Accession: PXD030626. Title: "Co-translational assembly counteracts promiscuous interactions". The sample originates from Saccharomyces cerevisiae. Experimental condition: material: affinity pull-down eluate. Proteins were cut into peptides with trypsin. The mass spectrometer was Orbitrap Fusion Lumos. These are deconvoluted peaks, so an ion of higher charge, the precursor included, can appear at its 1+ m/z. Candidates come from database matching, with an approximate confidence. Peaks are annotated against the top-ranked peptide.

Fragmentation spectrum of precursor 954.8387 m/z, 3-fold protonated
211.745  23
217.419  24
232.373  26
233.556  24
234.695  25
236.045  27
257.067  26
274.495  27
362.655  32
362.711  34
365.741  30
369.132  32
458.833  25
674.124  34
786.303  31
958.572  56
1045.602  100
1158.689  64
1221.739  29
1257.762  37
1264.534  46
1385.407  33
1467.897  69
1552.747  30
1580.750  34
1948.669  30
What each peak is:
958.57,y8+
1045.60,y9+
1158.69,y10+
1257.76,y11+
1467.90,y13+
Peptide candidates:
1. SISSESETSGTESLPIVISPLAEFLIR (0.60)